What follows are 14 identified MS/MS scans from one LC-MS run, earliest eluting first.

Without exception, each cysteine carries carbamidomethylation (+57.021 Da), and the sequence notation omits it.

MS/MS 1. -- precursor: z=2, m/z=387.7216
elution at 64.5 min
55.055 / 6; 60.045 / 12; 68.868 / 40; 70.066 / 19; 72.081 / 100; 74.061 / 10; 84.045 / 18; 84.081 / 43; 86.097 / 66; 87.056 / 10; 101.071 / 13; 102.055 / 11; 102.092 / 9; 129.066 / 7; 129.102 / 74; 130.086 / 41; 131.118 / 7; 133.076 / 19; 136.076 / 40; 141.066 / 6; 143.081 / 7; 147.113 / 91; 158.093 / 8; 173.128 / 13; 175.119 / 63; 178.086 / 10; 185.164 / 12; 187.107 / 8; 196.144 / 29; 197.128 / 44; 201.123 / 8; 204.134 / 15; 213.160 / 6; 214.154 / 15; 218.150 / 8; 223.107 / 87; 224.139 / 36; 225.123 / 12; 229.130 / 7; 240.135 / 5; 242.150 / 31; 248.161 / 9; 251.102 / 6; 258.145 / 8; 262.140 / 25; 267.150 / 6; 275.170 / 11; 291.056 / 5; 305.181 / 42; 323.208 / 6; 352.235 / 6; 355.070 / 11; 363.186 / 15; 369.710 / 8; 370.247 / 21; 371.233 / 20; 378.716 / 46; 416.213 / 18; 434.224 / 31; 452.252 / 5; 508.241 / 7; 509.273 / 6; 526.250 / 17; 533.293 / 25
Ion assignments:
147.113 → y1 +K
248.161 → y2 +T
305.181 → y3 +G
434.224 → y4 +E
533.293 → y5 +V
267.150 → y5^2
242.150 → b2 +QL
129.102 → y1-H2O
130.086 → y1-NH3
416.213 → y4-H2O
258.145 → y5-H2O^2
224.139 → b2-H2O
225.123 → b2-NH3
323.208 → b3-H2O
452.252 → b4-H2O
509.273 → b5-H2O
101.071 → a1
214.154 → a2
378.716 → precursor-H2O^2
185.164 → internal-LV-CO
213.160 → internal-LV
72.081 → imm V
74.061 → imm T
84.045 → imm E-H2O
84.081 → imm K-NH3
86.097 → imm L/I
102.055 → imm E
Match: QLVEGTK, 0.98
Protein: Myc box-dependent-interacting protein 1 (bin1a, A0A8M3B2G2)
Observed mass: 773.429 Da

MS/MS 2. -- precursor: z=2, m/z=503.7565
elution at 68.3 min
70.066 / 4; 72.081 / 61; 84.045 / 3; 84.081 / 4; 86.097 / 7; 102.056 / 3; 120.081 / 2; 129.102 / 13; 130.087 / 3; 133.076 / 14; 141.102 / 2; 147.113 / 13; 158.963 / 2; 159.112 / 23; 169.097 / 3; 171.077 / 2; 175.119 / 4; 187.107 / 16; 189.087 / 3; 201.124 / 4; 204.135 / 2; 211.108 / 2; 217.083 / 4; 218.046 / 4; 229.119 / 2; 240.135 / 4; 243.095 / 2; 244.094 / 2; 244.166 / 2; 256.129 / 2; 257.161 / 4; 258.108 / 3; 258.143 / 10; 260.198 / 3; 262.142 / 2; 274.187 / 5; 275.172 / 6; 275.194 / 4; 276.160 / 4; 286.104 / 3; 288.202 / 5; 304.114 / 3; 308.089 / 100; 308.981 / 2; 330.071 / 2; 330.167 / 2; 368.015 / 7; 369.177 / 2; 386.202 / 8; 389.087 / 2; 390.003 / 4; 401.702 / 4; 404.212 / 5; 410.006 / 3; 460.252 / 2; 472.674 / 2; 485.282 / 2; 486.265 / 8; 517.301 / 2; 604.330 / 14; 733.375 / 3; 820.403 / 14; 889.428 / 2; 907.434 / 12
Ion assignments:
147.113 → y1 +K
275.172 → y2 +Q
404.212 → y3 +E
517.301 → y4 +I
604.330 → y5 +S
733.375 → y6 +E
820.403 → y7 +S
907.434 → y8 +S
187.107 → b2 +VS
129.102 → y1-H2O
130.087 → y1-NH3
257.161 → y2-H2O
258.143 → y2-NH3
386.202 → y3-H2O
401.702 → y7-H2O^2
889.428 → y8-H2O
169.097 → b2-H2O
256.129 → b3-H2O
159.112 → a2
189.087 → internal-SE-CO
201.124 → internal-SI
217.083 → internal-SE
258.108 → internal-EQ
286.104 → internal-SSE-H2O
304.114 → internal-SSE
330.167 → internal-ESI
72.081 → imm V
84.045 → imm E-H2O
84.081 → imm K-NH3
86.097 → imm L/I
102.056 → imm E
Match: VSSESIEQK, 0.99
Protein: Eukaryotic translation initiation factor 3 subunit L (eif3l, Q7T2A5)
Observed mass: 1005.498 Da

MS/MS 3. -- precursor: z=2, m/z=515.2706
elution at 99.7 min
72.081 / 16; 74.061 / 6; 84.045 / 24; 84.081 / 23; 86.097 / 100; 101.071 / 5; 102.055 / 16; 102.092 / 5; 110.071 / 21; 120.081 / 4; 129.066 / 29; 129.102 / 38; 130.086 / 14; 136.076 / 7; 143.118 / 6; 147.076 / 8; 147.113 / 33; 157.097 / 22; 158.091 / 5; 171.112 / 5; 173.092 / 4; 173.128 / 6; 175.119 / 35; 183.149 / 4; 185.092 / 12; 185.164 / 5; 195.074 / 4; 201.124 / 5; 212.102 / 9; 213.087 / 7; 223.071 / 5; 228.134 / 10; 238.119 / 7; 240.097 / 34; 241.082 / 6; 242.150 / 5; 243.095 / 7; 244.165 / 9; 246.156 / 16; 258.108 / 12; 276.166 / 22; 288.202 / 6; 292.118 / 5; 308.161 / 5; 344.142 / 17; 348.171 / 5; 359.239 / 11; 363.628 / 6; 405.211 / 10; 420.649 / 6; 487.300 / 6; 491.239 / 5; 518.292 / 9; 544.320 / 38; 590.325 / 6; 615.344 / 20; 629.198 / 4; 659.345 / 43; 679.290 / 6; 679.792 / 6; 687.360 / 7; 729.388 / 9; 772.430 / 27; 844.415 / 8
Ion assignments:
175.119 → y1 +R
246.156 → y2 +A
359.239 → y3 +I
487.300 → y4 +Q
544.320 → y5 +G
659.345 → y6 +D
772.430 → y7 +L
258.108 → b2 +EQ
158.091 → y1-NH3
240.097 → b2-H2O
241.082 → b2-NH3
102.055 → a1
84.045 → imm E-H2O
86.097 → imm L/I
101.071 → imm Q
Match: EQLDGQIAR, 0.99
Protein: Kinectin 1 (ktn1, E7F049)
Observed mass: 1028.527 Da
Probable second peptide in the scan: SPDCTHDNPLETR (3+), giving b2 185.092, y2 276.166, y3 405.211, y4 518.292, y5 615.344, y6 729.388, y7 844.415

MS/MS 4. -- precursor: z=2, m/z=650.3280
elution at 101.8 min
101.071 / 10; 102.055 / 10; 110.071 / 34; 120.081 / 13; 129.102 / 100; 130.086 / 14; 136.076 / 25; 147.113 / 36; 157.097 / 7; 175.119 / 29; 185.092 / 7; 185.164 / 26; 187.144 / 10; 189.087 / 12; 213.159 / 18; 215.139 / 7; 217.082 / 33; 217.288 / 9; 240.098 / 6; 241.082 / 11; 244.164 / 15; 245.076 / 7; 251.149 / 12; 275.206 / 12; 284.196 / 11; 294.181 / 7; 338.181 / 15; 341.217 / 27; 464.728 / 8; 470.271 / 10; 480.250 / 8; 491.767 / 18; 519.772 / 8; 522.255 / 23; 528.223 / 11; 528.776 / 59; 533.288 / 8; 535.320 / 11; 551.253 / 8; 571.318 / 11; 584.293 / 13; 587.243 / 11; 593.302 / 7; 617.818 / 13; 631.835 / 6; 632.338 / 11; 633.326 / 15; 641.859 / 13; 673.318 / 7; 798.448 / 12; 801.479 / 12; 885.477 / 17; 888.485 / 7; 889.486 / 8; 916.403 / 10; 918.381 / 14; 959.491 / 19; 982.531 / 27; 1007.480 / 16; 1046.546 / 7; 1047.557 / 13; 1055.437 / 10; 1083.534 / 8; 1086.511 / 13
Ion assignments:
175.119 → y1 +R
470.271 → y4 +PTP
571.318 → y5 +T
798.448 → y8 +GGI
885.477 → y9 +S
982.531 → y10 +P
491.767 → y10^2
217.082 → b2 +SE
533.288 → y11-H2O^2
189.087 → a2
102.055 → imm E
Match: SETPSGGITPTPR, 0.99
Protein: Proline and serine-rich 1 (proser1, E7FCT7)
Observed mass: 1298.641 Da

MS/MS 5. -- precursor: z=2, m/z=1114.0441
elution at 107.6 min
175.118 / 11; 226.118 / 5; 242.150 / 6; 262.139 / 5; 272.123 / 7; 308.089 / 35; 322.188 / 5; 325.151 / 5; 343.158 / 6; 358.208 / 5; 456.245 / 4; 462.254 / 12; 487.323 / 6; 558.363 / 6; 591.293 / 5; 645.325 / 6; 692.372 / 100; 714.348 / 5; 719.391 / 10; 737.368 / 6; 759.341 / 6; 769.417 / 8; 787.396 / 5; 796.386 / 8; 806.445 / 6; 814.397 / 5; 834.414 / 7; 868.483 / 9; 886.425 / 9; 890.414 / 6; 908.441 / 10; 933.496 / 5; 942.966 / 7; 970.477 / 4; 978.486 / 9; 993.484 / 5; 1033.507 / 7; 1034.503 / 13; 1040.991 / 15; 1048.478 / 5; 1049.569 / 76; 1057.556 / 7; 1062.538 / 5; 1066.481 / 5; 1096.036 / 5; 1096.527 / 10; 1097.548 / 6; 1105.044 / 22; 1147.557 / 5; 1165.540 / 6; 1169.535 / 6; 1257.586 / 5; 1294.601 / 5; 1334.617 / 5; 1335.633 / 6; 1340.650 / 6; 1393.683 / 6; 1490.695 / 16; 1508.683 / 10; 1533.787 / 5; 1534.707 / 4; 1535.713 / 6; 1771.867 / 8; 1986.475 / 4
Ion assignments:
262.139 → y2 +DK
462.254 → y4 +TV
591.293 → y5 +E
719.391 → y6 +K
834.414 → y7 +D
933.496 → y8 +V
1062.538 → y9 +E
814.397 → y15^2
1771.867 → y17 +GS
886.425 → y17^2
942.966 → y18^2 +L
978.486 → y19^2 +A
272.123 → b3 +EAA
343.158 → b4 +A
456.245 → b5 +L
737.368 → b8 +GSH
1066.481 → b12
1165.540 → b13 +V
1294.601 → b14 +E
1393.683 → b15 +V
1508.683 → b16 +D
1040.991 → b21^2
325.151 → b4-H2O
890.414 → b10-H2O
1048.478 → b12-H2O
1147.557 → b13-H2O
1490.695 → b16-H2O
1105.044 → precursor-H2O^2
242.150 → internal-ALG
Match: EAAALGSHGNSAVEVDKETVDK, 0.99
Protein: V-type proton ATPase subunit G (atp6v1g1, Q6PBR5)
Observed mass: 2226.074 Da

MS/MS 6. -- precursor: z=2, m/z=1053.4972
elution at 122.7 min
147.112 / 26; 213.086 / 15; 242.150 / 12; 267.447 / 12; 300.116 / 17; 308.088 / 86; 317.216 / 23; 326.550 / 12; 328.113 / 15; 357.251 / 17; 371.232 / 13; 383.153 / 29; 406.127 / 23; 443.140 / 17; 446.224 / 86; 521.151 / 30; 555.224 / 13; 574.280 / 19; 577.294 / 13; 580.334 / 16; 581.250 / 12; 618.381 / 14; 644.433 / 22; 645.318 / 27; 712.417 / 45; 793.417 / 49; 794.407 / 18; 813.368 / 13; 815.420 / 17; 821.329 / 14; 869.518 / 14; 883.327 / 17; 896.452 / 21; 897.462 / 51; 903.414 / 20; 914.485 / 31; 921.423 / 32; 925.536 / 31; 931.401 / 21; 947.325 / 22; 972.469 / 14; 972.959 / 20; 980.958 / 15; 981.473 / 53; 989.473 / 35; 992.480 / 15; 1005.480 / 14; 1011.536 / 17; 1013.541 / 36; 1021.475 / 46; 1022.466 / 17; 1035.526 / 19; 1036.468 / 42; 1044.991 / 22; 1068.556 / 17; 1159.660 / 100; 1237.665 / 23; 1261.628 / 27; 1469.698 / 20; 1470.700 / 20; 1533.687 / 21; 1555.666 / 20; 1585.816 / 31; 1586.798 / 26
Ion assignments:
147.112 → y1 +K
317.216 → y3 +AV
618.381 → y6 +TSL
925.536 → y9 +GHI
1159.660 → y11 +PH
580.334 → y11^2
1585.816 → y15
793.417 → y15^2
406.127 → b3 +M(ox)EE
521.151 → b4 +D
947.325 → b8
213.086 → b2-CH4SO
883.327 → b8-CH4SO
1044.991 → precursor-NH3^2
328.113 → internal-DPD
443.140 → internal-DPDD
Match: M(ox)EEDPDDVPHGHITSLAVK, 0.90
Protein: N-terminal amino-acid N(alpha)-acetyltransferase NatA (naa10, Q7T3B8)
Observed mass: 2104.980 Da

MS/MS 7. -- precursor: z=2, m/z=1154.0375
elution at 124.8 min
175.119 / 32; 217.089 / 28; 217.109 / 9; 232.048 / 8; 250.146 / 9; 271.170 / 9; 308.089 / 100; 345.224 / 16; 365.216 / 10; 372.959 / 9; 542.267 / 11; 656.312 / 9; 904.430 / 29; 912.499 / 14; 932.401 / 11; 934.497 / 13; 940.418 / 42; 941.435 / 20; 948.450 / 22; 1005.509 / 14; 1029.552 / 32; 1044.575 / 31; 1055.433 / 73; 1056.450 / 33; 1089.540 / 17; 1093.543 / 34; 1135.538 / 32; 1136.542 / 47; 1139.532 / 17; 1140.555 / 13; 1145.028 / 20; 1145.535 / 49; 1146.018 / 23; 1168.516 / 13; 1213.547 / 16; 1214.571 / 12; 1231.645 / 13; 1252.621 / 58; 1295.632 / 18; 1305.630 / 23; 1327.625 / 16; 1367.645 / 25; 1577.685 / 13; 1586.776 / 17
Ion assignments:
175.119 → y1 +R
345.224 → y3 +AV
1139.532 → y10
1252.621 → y11 +L
1367.645 → y12 +D
940.418 → b8
1055.433 → b9 +D
1168.516 → b10 +L
1145.028 → precursor-H2O^2
1145.535 → precursor-NH3^2
Match: AYTGREFDDLPHSEQSEAVR, 0.90
Protein: Calcium-transporting ATPase (atp2a1l, A0A2R8RK22)
Observed mass: 2306.060 Da

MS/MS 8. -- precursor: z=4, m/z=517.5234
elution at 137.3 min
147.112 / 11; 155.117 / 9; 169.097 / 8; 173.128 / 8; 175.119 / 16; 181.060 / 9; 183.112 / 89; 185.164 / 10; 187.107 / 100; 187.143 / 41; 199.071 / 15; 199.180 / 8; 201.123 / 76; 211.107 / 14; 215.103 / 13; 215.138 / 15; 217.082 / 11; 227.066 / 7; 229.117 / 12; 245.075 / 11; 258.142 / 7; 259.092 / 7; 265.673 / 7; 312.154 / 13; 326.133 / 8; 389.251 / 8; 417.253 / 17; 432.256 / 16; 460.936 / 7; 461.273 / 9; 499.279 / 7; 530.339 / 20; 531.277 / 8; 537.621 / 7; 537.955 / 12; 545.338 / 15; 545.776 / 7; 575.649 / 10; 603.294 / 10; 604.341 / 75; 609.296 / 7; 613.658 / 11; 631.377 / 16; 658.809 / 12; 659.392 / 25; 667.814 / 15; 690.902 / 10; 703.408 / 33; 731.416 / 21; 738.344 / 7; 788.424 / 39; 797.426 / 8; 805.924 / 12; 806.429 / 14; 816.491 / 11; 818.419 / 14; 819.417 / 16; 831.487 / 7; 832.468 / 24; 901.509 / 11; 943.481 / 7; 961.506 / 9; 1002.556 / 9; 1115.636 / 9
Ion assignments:
147.112 → y1 +K
417.253 → y3 +NR
530.339 → y4 +L
265.673 → y4^2
788.424 → y6 +EE
901.509 → y7 +L
1002.556 → y8 +T
1115.636 → y9 +L
690.902 → y11^2 +HK
460.936 → y11^3
499.279 → y12^3 +D
805.924 → y13^2 +D
537.621 → y13^3
613.658 → y15^3 +DL
229.117 → b2 +EV
211.107 → b2-H2O
326.133 → b3-H2O
201.123 → a2
461.273 → y11^3 iso1
537.955 → y13^3 iso1
806.429 → y13^2 iso1
Match: EVDLDDHKLTLEELNRK, 0.99
Protein: Sodium/potassium-transporting ATPase subunit alpha-1b isoform X1 (atp1a1b, A0AC58GEZ4)
Observed mass: 2066.064 Da

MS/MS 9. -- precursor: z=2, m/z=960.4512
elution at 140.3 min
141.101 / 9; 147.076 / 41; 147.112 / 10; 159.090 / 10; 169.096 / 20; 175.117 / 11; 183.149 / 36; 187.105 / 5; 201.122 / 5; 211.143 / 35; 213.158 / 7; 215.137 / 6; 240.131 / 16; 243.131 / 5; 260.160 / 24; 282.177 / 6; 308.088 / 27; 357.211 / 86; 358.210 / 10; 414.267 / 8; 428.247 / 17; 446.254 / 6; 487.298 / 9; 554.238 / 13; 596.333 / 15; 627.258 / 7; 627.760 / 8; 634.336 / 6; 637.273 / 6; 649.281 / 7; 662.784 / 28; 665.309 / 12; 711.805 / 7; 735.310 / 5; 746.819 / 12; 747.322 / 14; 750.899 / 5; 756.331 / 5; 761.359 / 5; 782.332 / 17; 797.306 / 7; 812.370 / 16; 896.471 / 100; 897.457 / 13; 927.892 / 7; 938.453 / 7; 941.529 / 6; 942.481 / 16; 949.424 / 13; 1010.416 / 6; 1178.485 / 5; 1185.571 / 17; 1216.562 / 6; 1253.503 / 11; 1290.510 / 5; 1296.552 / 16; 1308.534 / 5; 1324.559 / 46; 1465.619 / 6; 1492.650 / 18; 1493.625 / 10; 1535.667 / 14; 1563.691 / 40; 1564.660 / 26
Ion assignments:
147.076 → y1 +Q
260.160 → y2 +L
357.211 → y3 +P
428.247 → y4 +A
596.333 → y6 +PA
665.309 → b5
812.370 → b6 +F
949.424 → b7 +H
1253.503 → b10 +CSG
627.258 → b10^2
1324.559 → b11 +A
662.784 → b11^2
1492.650 → b13 +PA
746.819 → b13^2
1563.691 → b14 +A
782.332 → b14^2
243.131 → y2-NH3
1178.485 → b9-H2O
1296.552 → a11
141.101 → internal-AP-CO
169.096 → internal-AP
183.149 → internal-PL-CO
211.143 → internal-PL
240.131 → internal-APA
282.177 → internal-APL
159.090 → imm W
627.760 → b10^2 iso1
747.322 → b13^2 iso1
Match: WQNVHFHCSGAPAAPLQ, 0.99
Protein: calcium/calmodulin-dependent protein kinase (camk2b1, A0A8M9Q3H8)
Observed mass: 1918.888 Da

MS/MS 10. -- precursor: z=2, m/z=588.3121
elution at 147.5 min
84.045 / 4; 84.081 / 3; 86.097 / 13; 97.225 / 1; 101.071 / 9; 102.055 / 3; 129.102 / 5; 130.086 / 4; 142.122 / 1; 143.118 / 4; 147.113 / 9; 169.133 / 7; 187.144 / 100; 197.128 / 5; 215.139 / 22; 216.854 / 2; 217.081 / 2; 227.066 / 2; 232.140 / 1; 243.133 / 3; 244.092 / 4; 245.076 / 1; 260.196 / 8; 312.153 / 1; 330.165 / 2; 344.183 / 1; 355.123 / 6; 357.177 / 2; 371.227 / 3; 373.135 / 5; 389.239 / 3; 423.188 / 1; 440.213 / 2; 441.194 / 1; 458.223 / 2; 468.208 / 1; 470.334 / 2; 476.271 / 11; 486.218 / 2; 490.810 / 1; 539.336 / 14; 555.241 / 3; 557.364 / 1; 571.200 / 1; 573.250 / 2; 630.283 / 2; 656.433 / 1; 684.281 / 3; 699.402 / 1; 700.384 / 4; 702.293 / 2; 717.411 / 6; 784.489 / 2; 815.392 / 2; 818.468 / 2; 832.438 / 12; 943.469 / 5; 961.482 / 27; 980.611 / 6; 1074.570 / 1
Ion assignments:
147.113 → y1 +K
260.196 → y2 +I
389.239 → y3 +E
476.271 → y4 +S
717.411 → y6 +QL
832.438 → y7 +D
961.482 → y8 +E
1074.570 → y9 +L
215.139 → b2 +TL
344.183 → b3 +E
129.102 → y1-H2O
130.086 → y1-NH3
371.227 → y3-H2O
699.402 → y6-H2O
700.384 → y6-NH3
943.469 → y8-H2O
197.128 → b2-H2O
441.194 → b4-H2O
187.144 → a2
217.081 → internal-SE
227.066 → internal-ED-H2O
243.133 → internal-LE
244.092 → internal-DQ
245.076 → internal-ED
312.153 → internal-LSE-H2O
330.165 → internal-LSE
355.123 → internal-EDQ-H2O
357.177 → internal-DQL
373.135 → internal-EDQ
458.223 → internal-QLSE
486.218 → internal-LEDQ
84.045 → imm E-H2O
84.081 → imm K-NH3
86.097 → imm L/I
101.071 → imm Q
102.055 → imm E
Match: TLEDQLSEIK, 0.99
Observed mass: 1174.610 Da
Probable second peptide in the scan: VPPVQVSPLIK (2+), giving y4 470.334, y5 557.364, y6 656.433, y7 784.489, y9 980.611

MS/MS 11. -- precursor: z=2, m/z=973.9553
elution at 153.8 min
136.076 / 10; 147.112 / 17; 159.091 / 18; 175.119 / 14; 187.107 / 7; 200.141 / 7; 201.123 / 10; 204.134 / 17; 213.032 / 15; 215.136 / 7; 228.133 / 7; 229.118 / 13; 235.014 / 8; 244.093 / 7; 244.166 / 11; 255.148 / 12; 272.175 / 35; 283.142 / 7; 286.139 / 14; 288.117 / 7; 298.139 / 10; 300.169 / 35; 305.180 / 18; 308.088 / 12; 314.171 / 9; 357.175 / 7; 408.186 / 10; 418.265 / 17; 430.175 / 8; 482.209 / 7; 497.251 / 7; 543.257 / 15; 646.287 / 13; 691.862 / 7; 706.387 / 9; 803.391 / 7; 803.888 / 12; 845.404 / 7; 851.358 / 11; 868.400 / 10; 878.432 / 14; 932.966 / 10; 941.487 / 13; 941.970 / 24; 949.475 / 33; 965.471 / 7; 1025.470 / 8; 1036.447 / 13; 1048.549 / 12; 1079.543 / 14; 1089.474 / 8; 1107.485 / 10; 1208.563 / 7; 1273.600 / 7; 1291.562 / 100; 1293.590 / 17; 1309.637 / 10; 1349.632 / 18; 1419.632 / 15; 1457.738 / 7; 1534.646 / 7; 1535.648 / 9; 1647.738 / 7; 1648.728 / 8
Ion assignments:
147.112 → y1 +K
851.358 → y7
1036.447 → y9 +GQ
1107.485 → y10 +A
1291.562 → y12 +PS
646.287 → y12^2
1419.632 → y14 +GA
1534.646 → y15 +D
1647.738 → y16 +L
300.169 → b2 +WL
1089.474 → y10-H2O
1208.563 → b12-NH3
272.175 → a2
244.093 → internal-DGA
286.139 → internal-LDG
357.175 → internal-LDGA
159.091 → imm W
1535.648 → y15 iso1
1648.728 → y16 iso1
Match: WLLDGAPSAGQEEDETTK, 0.90
Protein: Paralemmin-1 (palm1a, A0A8M2B2U8)
Observed mass: 1945.896 Da

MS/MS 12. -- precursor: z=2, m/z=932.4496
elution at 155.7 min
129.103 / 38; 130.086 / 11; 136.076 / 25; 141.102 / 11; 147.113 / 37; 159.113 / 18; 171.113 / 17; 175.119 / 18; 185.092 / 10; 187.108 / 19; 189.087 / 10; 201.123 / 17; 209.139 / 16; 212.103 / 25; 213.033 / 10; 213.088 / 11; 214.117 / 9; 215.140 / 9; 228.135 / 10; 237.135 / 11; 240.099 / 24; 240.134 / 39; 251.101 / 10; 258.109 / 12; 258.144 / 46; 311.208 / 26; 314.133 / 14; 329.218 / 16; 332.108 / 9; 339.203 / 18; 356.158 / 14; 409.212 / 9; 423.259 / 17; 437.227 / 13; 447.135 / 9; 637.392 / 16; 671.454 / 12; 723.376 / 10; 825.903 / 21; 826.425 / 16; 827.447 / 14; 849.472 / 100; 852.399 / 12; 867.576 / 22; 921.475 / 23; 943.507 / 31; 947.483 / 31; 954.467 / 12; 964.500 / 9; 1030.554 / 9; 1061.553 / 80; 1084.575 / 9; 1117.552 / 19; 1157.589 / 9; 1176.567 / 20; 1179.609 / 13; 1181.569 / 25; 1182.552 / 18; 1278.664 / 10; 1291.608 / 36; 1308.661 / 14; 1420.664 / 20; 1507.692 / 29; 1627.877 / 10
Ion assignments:
147.113 → y1 +K
423.259 → y3 +YL
637.392 → y5 +TL
849.472 → y7 +PD
964.500 → y8 +D
1061.553 → y9 +P
1176.567 → y10 +D
1291.608 → y11 +D
1420.664 → y12 +E
1507.692 → y13 +S
171.113 → b2 +LG
258.144 → b3 +S
129.103 → y1-H2O
130.086 → y1-NH3
947.483 → y8-NH3
240.134 → b3-H2O
339.203 → b4-H2O
159.113 → internal-SV-CO
185.092 → internal-DP-CO
187.108 → internal-SV
213.088 → internal-DP
215.140 → internal-TL
314.133 → internal-PDT
332.108 → internal-SED
447.135 → internal-SEDD
136.076 → imm Y
Match: LGSVSEDDPDPDTLYLK, 0.99
Protein: Uncharacterized protein si:dkey-178k16.1 isoform X1 (si:dkey-178k16.1, A0AB32TJ90)
Observed mass: 1862.885 Da

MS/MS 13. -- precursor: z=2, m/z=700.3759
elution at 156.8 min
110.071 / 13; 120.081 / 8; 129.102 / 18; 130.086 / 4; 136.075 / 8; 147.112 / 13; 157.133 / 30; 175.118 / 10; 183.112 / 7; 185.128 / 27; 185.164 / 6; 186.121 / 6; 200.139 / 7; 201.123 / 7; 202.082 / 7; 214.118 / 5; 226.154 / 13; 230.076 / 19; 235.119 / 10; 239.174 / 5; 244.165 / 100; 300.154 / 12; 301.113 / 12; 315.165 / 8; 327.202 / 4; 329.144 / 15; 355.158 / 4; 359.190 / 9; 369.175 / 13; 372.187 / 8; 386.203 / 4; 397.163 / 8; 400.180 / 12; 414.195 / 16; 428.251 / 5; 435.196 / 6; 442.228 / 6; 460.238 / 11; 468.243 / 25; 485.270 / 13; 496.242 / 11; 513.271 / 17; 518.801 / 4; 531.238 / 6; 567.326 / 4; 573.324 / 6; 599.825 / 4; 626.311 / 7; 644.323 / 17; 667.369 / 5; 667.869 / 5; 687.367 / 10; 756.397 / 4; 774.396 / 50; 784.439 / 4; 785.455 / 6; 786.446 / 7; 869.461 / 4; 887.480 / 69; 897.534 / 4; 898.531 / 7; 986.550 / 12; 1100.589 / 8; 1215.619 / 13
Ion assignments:
147.112 → y1 +K
244.165 → y2 +P
359.190 → y3 +D
460.238 → y4 +T
573.324 → y5 +L
687.367 → y6 +N
774.396 → y7 +S
887.480 → y8 +L
986.550 → y9 +V
1100.589 → y10 +N
1215.619 → y11 +D
185.128 → b2 +LA
300.154 → b3 +D
414.195 → b4 +N
129.102 → y1-H2O
130.086 → y1-NH3
226.154 → y2-H2O
442.228 → y4-H2O
869.461 → y8-H2O
496.242 → b5-NH3
157.133 → a2
386.203 → a4
183.112 → internal-LS-H2O
186.121 → internal-NV-CO
201.123 → internal-LS
202.082 → internal-SN
214.118 → internal-NV
230.076 → internal-DN
301.113 → internal-ADN
315.165 → internal-LSN
327.202 → internal-NVL
329.144 → internal-DNV
400.180 → internal-ADNV
428.251 → internal-LSNL
Match: LADNVLSNLTDPK, 0.99
Protein: Calpastatin (cast, A0A8M3ALB2)
Observed mass: 1398.737 Da

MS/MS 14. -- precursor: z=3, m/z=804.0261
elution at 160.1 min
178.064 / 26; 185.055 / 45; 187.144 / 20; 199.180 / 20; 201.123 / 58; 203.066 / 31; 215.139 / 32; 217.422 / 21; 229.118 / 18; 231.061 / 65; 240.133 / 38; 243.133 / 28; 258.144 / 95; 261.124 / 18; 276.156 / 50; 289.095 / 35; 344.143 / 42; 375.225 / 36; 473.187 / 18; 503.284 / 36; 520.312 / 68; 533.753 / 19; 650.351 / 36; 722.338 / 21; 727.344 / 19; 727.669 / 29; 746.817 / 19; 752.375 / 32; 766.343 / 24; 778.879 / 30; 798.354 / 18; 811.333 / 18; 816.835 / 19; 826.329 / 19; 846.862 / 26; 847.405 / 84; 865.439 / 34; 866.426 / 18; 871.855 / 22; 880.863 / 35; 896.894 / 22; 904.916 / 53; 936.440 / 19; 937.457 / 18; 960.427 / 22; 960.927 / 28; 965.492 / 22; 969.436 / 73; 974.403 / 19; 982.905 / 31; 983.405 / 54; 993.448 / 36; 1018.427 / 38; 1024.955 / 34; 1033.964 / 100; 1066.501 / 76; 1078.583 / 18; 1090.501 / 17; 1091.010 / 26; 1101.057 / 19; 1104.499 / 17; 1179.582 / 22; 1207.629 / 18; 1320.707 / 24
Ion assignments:
276.156 → y2 +EK
375.225 → y3 +V
503.284 → y5 +GA
650.351 → y6 +F
865.439 → y8 +SQ
722.338 → y12^2
778.879 → y13^2 +L
847.405 → y14^2 +H
904.916 → y15^2 +D
969.436 → y16^2 +E
1033.964 → y17^2 +E
1090.501 → y18^2 +I
727.344 → y18^3
231.061 → b2 +DD
344.143 → b3 +I
473.187 → b4 +E
816.835 → b13^2
880.863 → b14^2 +Q
982.905 → b16^2 +FG
1018.427 → b17^2 +A
258.144 → y2-H2O
960.427 → y16-H2O^2
960.927 → y16-NH3^2
1024.955 → y17-H2O^2
871.855 → b14-H2O^2
974.403 → b16-NH3^2
203.066 → a2
798.354 → precursor-NH3^3
201.123 → internal-DI-CO
215.139 → internal-IE-CO
229.118 → internal-DI
243.133 → internal-IE
983.405 → b16^2 iso1
1091.010 → y18^2 iso1
Match: DDIEEDHLRDCFSQFGAVEK, 0.99
Protein: Zgc:77366 (hnrnpa0a, Q6NYB0)
Observed mass: 2409.056 Da

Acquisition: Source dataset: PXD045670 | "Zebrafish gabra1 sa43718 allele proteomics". Biological source: Danio rerio. Conditions of this sample: material: whole brain homogenate. The protease here was trypsin. Data were collected on Q Exactive.